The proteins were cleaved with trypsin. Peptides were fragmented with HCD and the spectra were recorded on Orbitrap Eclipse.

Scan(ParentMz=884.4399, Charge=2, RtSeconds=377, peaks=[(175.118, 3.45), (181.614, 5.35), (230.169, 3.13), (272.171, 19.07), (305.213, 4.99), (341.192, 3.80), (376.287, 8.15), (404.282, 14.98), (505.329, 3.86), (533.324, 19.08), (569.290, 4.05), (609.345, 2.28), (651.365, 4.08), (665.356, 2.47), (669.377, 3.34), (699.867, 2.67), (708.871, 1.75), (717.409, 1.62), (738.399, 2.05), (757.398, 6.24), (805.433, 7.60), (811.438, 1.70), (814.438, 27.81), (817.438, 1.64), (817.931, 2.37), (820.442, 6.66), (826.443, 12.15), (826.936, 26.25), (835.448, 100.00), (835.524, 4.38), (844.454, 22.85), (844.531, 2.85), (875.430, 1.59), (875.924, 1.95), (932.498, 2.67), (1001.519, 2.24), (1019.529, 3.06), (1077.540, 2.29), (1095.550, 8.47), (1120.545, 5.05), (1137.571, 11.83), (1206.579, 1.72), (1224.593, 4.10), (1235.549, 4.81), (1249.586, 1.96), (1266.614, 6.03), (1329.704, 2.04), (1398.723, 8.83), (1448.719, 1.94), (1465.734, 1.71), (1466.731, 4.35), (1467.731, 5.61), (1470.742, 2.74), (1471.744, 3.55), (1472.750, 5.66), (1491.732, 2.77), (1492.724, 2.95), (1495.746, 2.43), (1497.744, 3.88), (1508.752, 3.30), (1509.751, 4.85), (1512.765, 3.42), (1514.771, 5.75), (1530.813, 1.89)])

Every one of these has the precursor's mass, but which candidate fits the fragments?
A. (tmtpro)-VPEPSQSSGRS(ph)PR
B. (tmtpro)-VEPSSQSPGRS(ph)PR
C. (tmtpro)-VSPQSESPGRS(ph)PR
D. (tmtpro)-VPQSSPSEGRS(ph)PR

It's B: (tmtpro)-VEPSSQSPGRS(ph)PR. How many b and y ions match? 5 for A, 10 for B, 7 for C and 5 for D.

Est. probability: 0.99
Annotation: y1 (175.118), y2 (272.171), y11 (1235.549), b1 (404.282), b2 (533.324), b4 (717.409), b6 (932.498), b7 (1019.529), b10 (1329.704), b10++ (665.356), y3-H3PO4 (341.192), y6-H3PO4 (651.365), y7-H3PO4 (738.399), y11-H3PO4 (1137.571), y11-H3PO4++ (569.290), y12-H3PO4 (1266.614), b7-H2O (1001.519), b11-H3PO4 (1398.723), b11-H3PO4++ (699.867), a1 (376.287), a2 (505.329), p-H3PO4++ (835.448), p-H2O++ (875.430), p-NH3++ (875.924), tag ion (305.213)